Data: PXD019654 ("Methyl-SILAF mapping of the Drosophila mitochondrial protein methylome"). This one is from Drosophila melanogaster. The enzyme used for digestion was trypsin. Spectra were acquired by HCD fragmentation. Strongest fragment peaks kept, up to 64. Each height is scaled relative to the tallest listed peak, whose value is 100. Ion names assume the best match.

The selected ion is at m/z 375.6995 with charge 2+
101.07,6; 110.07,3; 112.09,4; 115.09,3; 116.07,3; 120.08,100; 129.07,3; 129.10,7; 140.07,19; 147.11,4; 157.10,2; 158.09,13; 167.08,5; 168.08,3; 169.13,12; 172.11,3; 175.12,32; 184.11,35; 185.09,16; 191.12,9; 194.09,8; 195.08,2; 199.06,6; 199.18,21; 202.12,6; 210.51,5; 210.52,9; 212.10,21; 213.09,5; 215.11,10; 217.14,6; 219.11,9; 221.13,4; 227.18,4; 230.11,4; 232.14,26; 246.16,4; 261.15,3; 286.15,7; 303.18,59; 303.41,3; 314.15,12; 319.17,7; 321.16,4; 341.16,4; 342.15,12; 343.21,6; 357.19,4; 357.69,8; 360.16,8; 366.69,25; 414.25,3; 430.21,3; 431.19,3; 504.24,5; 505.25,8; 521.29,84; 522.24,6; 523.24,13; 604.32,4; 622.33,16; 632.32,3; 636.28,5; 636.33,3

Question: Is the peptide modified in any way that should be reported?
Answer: Negative.

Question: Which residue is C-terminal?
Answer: Arginine (R)

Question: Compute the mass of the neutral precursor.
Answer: 749.384 Da = 2 × (m/z − 1.00728).

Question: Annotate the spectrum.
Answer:
101.07 → a1+
112.09 → imm. R-NH3
120.08 → imm. F
129.07 → int(AG)
158.09 → y1-NH3+
175.12 → y1+
191.12 → int(FA-CO)
202.12 → a2+
212.10 → b2-H2O+
213.09 → b2-NH3+
215.11 → y2-NH3+
219.11 → int(FA)
230.11 → b2+
232.14 → y2+
261.15 → y5++
286.15 → y3-NH3+
303.18 → y3+
357.19 → y4-NH3+
360.16 → b3-NH3+
366.69 → precursor-H2O++
430.21 → b4-H2O+
431.19 → b4-NH3+
521.29 → y5+
604.32 → y6-H2O+
622.33 → y6+

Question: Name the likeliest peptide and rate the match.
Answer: QTFAAGR [0.98]

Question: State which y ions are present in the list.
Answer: y1, y2, y3, y5 and y6.